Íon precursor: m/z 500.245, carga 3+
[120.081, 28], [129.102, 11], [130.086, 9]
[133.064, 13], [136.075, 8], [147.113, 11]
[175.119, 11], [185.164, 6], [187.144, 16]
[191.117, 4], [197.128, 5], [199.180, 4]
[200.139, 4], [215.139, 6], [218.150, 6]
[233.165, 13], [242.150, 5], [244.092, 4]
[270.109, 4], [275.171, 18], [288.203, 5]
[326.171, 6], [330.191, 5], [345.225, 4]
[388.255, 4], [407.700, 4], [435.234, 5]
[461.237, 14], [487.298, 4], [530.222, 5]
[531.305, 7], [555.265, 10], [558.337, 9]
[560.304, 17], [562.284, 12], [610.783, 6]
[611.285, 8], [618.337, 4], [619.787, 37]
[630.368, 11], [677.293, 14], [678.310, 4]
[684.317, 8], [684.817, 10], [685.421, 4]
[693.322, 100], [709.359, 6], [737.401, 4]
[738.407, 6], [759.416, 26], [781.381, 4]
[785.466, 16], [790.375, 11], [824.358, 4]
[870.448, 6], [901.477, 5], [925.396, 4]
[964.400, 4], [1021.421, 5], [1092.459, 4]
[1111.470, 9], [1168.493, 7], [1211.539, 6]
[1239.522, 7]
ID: IFEREDFTGEGAK
Probability: 99%
Alternative assignments: n/a
Modifications: none
Formula: C66H99N17O23
Calculated monoisotopic mass: 1497.7100 Da
Backbone bonds with an ion: 9 of 12
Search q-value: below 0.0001
Protein: Putative acyl-[acyl-carrier-protein] desaturase DesA1 (desA1, P9WNZ7)
Protein positions: 272-284
Protein's organism: Mycobacterium tuberculosis
Neutral mass: 1497.713 Da
Ions assigned:
immonium F 120.081
y1-H2O 129.102
y1-NH3 130.086
y1 147.113
y2-H2O 200.139
y2 218.150
a2 233.165
int. GEG 244.092
y3 275.171
y5 461.237
int. ERED 530.222
y10++ 555.265
y6 562.284
y11-H2O++ 610.783
y11-H2O++ M+1 611.285
y11++ 619.787
y12-H2O++ 684.317
y12-H2O++ M+1 684.817
y12++ 693.322
y7 709.359
b6 790.375

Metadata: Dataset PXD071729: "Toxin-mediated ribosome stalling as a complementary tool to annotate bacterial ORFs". The sample comes from Mycobacterium tuberculosis H37Rv. Cleavage enzyme: trypsin. The instrument in this experiment was Orbitrap Eclipse.